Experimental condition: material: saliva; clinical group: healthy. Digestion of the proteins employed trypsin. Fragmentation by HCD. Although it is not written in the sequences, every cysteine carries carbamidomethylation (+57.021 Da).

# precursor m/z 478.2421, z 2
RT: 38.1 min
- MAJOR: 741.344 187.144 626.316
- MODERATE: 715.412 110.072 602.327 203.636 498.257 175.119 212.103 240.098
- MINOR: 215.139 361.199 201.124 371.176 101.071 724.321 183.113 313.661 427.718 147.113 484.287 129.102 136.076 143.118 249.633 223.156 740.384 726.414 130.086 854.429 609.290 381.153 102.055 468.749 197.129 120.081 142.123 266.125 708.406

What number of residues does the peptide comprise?
8 residues.

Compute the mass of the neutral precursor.
Neutral mass = 2 × (m/z − 1.00728) = 954.470 Da.

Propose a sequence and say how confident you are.
TLDGAHWR
Assignment confidence: 0.99

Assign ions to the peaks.
175.119 y(1) +R, 361.199 y(2) +W, 498.257 y(3) +H, 626.316 y(5) +GA, 313.661 y(5)(2+), 741.344 y(6) +D, 371.176 y(6)(2+), 854.429 y(7) +L, 427.718 y(7)(2+), 215.139 b(2) +TL, 609.290 y(5)-NH3, 724.321 y(6)-NH3, 197.129 b(2)-H2O, 187.144 a(2), 266.125 GAH internal, 381.153 DGAH internal, 110.072 imm H

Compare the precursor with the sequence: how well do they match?
The calculated m/z comes out at 478.2409, for an error of +2.6 ppm.

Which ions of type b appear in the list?
b2.

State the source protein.
Alpha-N-acetylgalactosaminide alpha-2,6-sialyltransferase 1 (ST6GALNAC1, Q9NSC7), residues 508 to 515.